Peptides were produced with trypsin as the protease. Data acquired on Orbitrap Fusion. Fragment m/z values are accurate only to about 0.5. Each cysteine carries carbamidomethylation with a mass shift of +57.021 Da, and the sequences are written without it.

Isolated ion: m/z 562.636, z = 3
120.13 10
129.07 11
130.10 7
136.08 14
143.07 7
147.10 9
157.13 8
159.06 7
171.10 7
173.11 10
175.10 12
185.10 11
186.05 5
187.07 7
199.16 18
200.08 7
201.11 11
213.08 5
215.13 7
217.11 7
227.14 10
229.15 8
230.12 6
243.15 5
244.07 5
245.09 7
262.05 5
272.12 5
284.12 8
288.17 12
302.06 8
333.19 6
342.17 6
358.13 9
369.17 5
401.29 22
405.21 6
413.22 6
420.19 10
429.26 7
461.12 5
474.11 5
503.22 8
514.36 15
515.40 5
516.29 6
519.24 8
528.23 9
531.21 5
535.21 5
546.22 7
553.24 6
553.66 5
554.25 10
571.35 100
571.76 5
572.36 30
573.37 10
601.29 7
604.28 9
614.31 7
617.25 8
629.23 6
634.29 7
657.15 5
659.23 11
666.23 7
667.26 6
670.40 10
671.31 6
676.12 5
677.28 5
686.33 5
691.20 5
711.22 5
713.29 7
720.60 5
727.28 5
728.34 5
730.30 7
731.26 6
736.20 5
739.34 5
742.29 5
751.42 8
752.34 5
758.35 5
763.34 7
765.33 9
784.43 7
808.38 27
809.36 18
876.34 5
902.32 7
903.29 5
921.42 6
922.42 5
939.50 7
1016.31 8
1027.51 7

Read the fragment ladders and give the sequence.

Precursor m/z 562.636 at 3+ works out to 1684.886 Da neutral mass.

y series | from C-terminus | start H2O + H+ (19.018):
y1 175.10: +156.08 = R
y2 288.17: +113.07 = L/I
y3 401.29: +113.12 = L/I
y4 514.36: +113.07 = L/I
y5 571.35: +56.99 = G
y6 670.40: +99.05 = V
y7 784.43: +114.03 = N
y? 1027.51: +243.08 = a gap that fits D + K/Q, or E + N, or G + W, or R + S (order open)
Subtract the last y ion from the whole peptide (MH+): 658.38 = a gap (residues unknown)

Reading from the N-terminal end, the b series starts at a proton (1.007):
b2 227.14: +226.13 = a gap that fits E + P, or L/I + L/I (order open)
b3 342.17: +115.03 = D
b? 528.23: +186.06 = a gap that fits W, or A + D, or E + G, or S + V (order open)
b? 659.23: +131.00 = M
b? 902.32: +243.09 = a gap that fits D + K/Q, or E + N, or G + W, or R + S (order open)
b? 1016.31: +113.99 = N

Combined: [gap 226.13]D[gap 186.06]M[gap 243.09]NVGLLLR. These steps give only the mass of each gap. Mass does not tell L from I, so L stands for either.

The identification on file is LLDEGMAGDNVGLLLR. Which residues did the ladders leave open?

The gap of 226.13 is LL, calculated 226.168.
The gap of 186.06 is EG, calculated 186.064.
The gap of 243.09 is AGD, calculated 243.086.
Calculated mass 1684.882 Da; observed 1684.886 Da.

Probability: 99%
Explained peaks: y1-H2O at 157.13, y1 at 175.10, a2 at 199.16, y3^2 at 201.11, b2 at 227.14, y2 at 288.17, b3 at 342.17, y3 at 401.29, y4 at 514.36, y4 isotope at 515.40, b5 at 528.23, y5-NH3 at 554.25, y5 at 571.35, b6 at 659.23, y6 at 670.40, y7 at 784.43, b9 at 902.32, b10 at 1016.31, y10 at 1027.51